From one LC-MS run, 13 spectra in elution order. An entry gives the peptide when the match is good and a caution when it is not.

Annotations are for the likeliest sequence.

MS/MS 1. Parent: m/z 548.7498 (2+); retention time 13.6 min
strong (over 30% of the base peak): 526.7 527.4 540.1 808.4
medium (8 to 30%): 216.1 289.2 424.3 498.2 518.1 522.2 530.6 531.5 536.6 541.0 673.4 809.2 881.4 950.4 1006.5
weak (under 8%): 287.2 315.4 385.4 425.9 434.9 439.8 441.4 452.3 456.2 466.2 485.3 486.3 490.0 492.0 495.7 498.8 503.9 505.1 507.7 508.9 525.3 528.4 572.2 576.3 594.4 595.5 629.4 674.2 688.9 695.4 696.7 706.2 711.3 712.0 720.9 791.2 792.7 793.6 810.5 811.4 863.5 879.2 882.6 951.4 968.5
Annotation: 216.1 b2, 287.2 b3, 289.2 y3, 424.3 b4, 498.2 y10^2+, 525.3 b5, 540.1 parent-H2O^2+, 572.2 y6, 673.4 y7, 808.4 b8, 809.2 b8 13C, 810.5 y8, 863.5 y9-H2O, 881.4 y9, 950.4 b10, 951.4 b10 13C
Proposed peptide: TNADTPADAAK and a sodium ion in place of a proton (+21.982 Da), position not fixed by the fragments
Conf.: high, 90%

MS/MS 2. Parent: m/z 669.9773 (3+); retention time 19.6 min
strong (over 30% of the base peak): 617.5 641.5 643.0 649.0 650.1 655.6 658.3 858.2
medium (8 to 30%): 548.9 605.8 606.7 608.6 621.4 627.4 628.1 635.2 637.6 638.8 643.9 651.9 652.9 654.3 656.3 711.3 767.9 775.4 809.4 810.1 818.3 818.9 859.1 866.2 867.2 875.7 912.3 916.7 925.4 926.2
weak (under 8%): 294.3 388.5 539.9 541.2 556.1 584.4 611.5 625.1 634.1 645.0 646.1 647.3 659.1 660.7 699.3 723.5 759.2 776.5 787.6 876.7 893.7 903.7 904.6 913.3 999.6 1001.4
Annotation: 294.3 y2, 548.9 y9^2+ or b11^2+, 617.5 b12^2+ or y16^3+, 621.4 b17^3+, 699.3 y12^2+, 767.9 y13^2+, 775.4 y6, 776.5 y6 13C, 818.3 y14^2+, 858.2 b16^2+, 912.3 b9 or y7, 925.4 y16^2+, 999.6 b10
Proposed peptide: SATITDDGESPHPLRDM(ox)K + a sodium ion in place of a proton (+21.982 Da) (site open)
Conf.: high, 90%

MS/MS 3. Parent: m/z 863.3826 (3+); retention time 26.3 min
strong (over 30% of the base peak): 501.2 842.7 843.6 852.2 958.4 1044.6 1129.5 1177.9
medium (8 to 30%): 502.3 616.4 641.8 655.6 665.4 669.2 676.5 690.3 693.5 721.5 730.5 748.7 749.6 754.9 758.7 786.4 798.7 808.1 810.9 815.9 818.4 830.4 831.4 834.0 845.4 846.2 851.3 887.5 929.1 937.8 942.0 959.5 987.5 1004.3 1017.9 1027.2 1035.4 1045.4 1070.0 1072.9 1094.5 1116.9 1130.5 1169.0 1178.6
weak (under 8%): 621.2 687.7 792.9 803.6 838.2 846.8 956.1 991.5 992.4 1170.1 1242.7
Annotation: no ion series assigned
Proposed peptide: none found

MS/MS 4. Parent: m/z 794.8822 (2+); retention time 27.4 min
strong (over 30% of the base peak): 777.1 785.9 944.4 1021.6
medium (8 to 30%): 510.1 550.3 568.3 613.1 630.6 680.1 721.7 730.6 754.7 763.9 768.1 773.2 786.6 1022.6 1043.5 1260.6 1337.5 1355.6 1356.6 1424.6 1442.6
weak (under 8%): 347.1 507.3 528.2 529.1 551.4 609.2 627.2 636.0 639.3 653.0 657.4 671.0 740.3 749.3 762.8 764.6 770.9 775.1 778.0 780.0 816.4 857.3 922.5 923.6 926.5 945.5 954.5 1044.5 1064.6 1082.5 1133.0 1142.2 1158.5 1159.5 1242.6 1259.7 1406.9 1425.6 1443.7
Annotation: 347.1 y3, 507.3 y4, 550.3 b5-H2O, 551.4 b5-H2O 13C, 568.3 b5, 630.6 y11^2+, 639.3 a6, 680.1 y12^2+, 730.6 y13^2+, 785.9 parent-H2O^2+, 922.5 y8, 923.6 y8 13C, 926.5 a9, 954.5 b9, 1021.6 y9, 1022.6 y9 13C, 1064.6 b10-H2O, 1082.5 b10, 1158.5 y10, 1159.5 y10 13C, 1259.7 y11, 1337.5 b12-H2O, 1355.6 b12, 1356.6 b12 13C, 1424.6 b13-H2O, 1442.6 b13, 1443.7 b13 13C
Proposed peptide: ETVTDVSSIQC(cam)LSK, carrying a sodium ion in place of a proton (+21.982 Da) at an undetermined site
Conf.: high, 90%

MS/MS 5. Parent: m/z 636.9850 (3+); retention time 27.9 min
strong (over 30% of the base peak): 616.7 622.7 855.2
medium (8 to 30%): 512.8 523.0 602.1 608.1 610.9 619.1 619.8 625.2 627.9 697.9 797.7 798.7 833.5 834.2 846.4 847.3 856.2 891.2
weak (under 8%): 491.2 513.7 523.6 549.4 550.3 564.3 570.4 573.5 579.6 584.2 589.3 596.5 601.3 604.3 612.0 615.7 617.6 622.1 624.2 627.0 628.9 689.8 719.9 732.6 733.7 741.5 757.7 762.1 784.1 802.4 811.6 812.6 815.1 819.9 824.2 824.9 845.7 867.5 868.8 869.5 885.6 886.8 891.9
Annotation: 512.8 b9^2+, 608.1 y15^3+, 627.9 y10^2+, 797.7 y13^2+, 833.5 b14^2+, 855.2 y14^2+
Proposed peptide: SLNINLTTEEREQVPK + a calcium ion in place of two protons (+37.947 Da) (site open)
Conf.: high, 90%

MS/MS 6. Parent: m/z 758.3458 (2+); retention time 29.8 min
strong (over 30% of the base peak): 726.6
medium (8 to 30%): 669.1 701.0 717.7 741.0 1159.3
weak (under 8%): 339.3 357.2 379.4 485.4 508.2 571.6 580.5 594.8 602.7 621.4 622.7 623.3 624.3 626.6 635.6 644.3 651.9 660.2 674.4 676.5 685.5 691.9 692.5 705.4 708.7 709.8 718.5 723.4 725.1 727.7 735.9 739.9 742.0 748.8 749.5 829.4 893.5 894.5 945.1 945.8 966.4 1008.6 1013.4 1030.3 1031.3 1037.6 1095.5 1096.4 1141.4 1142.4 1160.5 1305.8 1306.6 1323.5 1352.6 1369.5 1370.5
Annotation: 580.5 y10^2+, 623.3 b5, 624.3 b5 13C, 644.3 y11^2+, 691.9 y12-H2O^2+, 701.0 y12^2+, 749.5 parent-H2O^2+, 893.5 y8, 894.5 y8 13C, 1159.3 b10 or y10, 1369.5 b12, 1370.5 b12 13C
Proposed peptide: DLQEDFM(ox)NGAPLK plus a sodium ion in place of a proton (+21.982 Da), site not determined
Conf.: high, 90%

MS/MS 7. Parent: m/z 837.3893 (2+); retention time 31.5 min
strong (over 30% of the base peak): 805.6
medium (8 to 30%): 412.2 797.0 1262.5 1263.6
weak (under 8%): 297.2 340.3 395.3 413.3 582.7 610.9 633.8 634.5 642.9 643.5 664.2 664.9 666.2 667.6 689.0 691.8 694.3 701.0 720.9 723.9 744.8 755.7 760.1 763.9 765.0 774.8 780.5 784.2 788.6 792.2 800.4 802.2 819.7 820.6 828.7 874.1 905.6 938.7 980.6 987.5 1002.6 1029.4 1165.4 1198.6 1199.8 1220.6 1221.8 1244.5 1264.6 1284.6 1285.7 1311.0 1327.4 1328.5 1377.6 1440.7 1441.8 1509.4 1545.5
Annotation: no ion series assigned
Proposed peptide: unidentified

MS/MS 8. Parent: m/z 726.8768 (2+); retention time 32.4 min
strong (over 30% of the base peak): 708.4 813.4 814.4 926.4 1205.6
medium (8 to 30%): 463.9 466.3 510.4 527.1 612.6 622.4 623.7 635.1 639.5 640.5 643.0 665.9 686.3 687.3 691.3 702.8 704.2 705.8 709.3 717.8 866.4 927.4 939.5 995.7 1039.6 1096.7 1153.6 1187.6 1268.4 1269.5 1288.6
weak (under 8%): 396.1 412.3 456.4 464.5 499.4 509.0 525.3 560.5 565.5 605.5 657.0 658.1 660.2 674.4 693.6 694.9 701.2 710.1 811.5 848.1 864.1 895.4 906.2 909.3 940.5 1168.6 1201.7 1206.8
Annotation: 396.1 b5-H2O, 463.9 y7^2+, 510.4 y4, 527.1 b6, 622.4 b7-H2O or y5-NH3, 635.1 y11^2+, 639.5 y5, 640.5 b7, 717.8 parent-H2O^2+, 813.4 y6, 909.3 y7-NH3, 926.4 y7, 927.4 y7 13C, 1039.6 y8, 1096.7 y9, 1153.6 y10, 1187.6 b11-H2O, 1205.6 b11, 1206.8 b11 13C, 1268.4 y11, 1288.6 b12-H2O
Proposed peptide: IADGGILC(pam)EYVTK
Conf.: moderate, 75%

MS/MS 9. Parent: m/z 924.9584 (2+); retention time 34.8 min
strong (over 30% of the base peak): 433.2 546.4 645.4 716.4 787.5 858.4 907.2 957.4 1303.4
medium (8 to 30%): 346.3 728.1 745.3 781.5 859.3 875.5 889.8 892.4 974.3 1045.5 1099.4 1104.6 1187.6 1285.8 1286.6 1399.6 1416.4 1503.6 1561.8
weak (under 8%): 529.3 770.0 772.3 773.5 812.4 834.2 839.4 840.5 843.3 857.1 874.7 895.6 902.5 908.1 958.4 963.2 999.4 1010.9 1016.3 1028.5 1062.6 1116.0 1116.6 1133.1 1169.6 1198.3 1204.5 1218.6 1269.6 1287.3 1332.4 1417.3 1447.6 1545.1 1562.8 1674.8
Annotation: 346.3 y3, 433.2 y4, 529.3 y5-NH3, 546.4 y5, 645.4 y6, 716.4 y7, 728.1 b6-NH3, 745.3 b6, 781.5 y15^2+, 787.5 y8, 858.4 y9, 859.3 y9 13C, 875.5 b7-NH3, 892.4 b7, 957.4 y10, 958.4 y10 13C, 974.3 b8-NH3, 1045.5 b9-NH3, 1062.6 b9, 1104.6 y11, 1116.6 b10-NH3, 1187.6 b11-NH3, 1204.5 b11, 1218.6 y12, 1286.6 b12-NH3, 1303.4 b12, 1399.6 b13-NH3, 1416.4 b13, 1417.3 b13 13C, 1447.6 y14, 1503.6 b14, 1561.8 y15, 1562.8 y15 13C
Proposed peptide: C(pam)INDNNFVAAAVLSGNR
Conf.: moderate, 70%

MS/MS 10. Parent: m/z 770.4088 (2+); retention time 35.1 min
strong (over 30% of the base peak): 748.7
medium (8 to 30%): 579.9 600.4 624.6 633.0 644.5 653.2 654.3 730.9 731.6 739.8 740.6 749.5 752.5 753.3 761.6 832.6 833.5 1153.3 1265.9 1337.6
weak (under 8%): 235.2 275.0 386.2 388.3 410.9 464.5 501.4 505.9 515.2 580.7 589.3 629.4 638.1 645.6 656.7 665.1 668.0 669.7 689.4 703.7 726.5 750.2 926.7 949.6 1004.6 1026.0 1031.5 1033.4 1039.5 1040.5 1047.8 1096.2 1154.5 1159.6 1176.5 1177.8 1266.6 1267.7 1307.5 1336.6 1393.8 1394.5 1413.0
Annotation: 235.2 b2, 275.0 y3, 386.2 b3, 388.3 y4, 501.4 y5, 515.2 b4, 600.4 y6, 629.4 b5, 644.5 y12-H2O^2+, 653.2 y12^2+, 761.6 parent-H2O^2+, 1039.5 b9, 1040.5 b9 13C, 1265.9 b11, 1336.6 b12, 1393.8 b13
Proposed peptide: YAEENTPLVILAGK and a sodium ion in place of a proton (+21.982 Da), position not fixed by the fragments
Conf.: high, 90%

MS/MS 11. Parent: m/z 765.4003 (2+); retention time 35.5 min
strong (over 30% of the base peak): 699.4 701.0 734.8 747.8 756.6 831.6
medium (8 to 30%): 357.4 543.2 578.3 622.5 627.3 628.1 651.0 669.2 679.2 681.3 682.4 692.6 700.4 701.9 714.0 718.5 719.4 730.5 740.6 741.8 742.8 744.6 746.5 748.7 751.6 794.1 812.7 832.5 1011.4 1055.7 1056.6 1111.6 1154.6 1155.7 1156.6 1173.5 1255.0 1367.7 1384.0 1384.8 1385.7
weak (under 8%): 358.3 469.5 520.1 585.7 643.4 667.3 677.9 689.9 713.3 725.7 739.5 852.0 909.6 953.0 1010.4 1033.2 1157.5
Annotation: 357.4 y3, 681.3 b6-H2O, 699.4 b6, 700.4 b6 13C, 701.0 y12^2+, 718.5 y6, 756.6 parent-H2O^2+, 831.6 y7, 832.5 y7 13C, 909.6 b8, 1010.4 b9, 1055.7 y9, 1056.6 y9 13C, 1154.6 y10, 1155.7 b10-H2O, 1156.6 b10-H2O 13C, 1173.5 b10
Proposed peptide: EFVVSDIPTYPIK + a sodium ion in place of a proton (+21.982 Da) (site open)
Conf.: high, 90%

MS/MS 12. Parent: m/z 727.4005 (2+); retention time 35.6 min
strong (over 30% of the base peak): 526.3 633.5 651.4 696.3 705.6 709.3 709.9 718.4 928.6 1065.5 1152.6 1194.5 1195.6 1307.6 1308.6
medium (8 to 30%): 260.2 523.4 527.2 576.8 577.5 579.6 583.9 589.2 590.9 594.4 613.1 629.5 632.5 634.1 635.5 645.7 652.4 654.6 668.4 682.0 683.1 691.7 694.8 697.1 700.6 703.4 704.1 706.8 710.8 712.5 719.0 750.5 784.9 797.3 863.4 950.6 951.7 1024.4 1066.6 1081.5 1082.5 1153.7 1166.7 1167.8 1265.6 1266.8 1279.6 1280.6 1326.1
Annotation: no ion series assigned
Proposed peptide: none found

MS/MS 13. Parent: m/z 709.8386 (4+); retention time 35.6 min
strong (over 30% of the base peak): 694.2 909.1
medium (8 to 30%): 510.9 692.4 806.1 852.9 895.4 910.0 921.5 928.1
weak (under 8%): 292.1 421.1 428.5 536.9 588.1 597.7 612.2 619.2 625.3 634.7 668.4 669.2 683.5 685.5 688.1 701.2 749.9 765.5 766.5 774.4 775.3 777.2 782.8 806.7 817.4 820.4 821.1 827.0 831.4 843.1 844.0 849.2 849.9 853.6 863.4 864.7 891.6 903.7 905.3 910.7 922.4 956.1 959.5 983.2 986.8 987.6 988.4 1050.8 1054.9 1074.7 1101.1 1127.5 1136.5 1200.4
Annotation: no ion series assigned
Proposed peptide: unidentified

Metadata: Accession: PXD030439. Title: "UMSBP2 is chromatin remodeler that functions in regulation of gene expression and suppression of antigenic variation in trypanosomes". Sample: Trypanosoma brucei. Peptides were produced with trypsin as the protease. Setup: LTQ Orbitrap, CID. The fragment scans are low resolution (about ±0.5 m/z).